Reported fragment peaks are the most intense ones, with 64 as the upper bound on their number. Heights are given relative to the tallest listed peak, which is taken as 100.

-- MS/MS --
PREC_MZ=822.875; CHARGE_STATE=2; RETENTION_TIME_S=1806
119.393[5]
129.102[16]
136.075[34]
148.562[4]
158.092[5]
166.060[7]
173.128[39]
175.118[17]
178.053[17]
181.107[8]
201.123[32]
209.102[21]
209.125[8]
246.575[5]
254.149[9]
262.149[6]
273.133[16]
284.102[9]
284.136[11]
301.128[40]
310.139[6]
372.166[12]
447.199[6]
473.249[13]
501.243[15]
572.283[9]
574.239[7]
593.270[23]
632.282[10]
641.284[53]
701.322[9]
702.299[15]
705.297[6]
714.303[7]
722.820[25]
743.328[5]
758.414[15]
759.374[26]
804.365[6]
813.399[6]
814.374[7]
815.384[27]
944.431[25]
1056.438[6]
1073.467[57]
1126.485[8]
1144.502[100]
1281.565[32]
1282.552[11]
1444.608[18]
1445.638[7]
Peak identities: y1 +R 175.118, y4 +C[Nethylmaleimide]NG 574.239, y5 +Q 702.299, y6 +I 815.384, y7 +E 944.431, y8 +E 1073.467, y9 +A 1144.502, y10 +H 1281.565, y10++ 641.284, y11 +Y 1444.608, y11++ 722.820, b2 +TV 201.123, b4 +YH 501.243, b5 +A 572.283, b6 +E 701.322, y1-NH3 158.092, y8-NH3 1056.438, y9-H2O 1126.485, y10-H2O++ 632.282, y11-NH3++ 714.303, b10-NH3 1282.552, a2 173.128, a4 473.249, prec-NH3++ 814.374, int. HA-CO 181.107, int. HA 209.102, int. YH-CO 273.133, int. YH 301.128, int. YHA 372.166, imm. Y 136.075
Proposed peptides: {"TVYHAEEIQC[Nethylmaleimide]NGR": "very high, 99%"}
Formula: C69H105N21O24S
Share of listed intensity explained: 77%
Backbone bonds with an ion: 9 of 12
Protein match: Cysteine and glycine-rich protein 3 (Csrp3, P50463)
Organism: Rattus norvegicus
Precursor neutral mass: 1643.735 Da

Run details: The sample was sourced from Rattus norvegicus. Experimental condition: material: cardiac mitochondria; treatment: ex vivo ischemia-reperfusion; medium: hyperglycemic Krebs-Henseleit buffer. Digestion protease: trypsin. MS used: Q Exactive HF.